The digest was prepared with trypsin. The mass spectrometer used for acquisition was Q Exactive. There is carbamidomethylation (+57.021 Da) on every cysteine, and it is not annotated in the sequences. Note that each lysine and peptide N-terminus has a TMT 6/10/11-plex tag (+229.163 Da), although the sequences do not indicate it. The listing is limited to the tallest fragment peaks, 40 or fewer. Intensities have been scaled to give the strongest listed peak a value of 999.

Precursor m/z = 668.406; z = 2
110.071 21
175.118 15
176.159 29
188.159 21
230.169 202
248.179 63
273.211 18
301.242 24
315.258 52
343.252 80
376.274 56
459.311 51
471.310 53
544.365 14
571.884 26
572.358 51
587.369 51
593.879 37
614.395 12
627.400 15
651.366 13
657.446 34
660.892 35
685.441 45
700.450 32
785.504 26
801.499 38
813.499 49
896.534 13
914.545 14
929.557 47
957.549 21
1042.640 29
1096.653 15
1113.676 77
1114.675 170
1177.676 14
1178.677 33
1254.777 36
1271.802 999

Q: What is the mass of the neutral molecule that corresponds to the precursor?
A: By the relation M = (m/z − 1.00728) × 2, M is 1334.797 Da.

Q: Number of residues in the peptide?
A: It has 7 residues.

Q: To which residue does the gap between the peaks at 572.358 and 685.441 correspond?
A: Gap: 113.083 | Match: leucine or isoleucine (L/I) | Residue mass: 113.084

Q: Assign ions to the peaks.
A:
376.274,y1
651.366,y3
343.252,b1
471.310,b2
572.358,b3
685.441,b4
813.499,b5
459.311,y2-CH4SO
587.369,y3-CH4SO
700.450,y4-CH4SO
801.499,y5-CH4SO
929.557,y6-CH4SO
896.534,b6-CH4SO
315.258,a1
544.365,a3
657.446,a4
785.504,a5
230.169,whole tag

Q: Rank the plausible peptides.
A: LQTIQM[Oxidation]K
Certainty: almost certain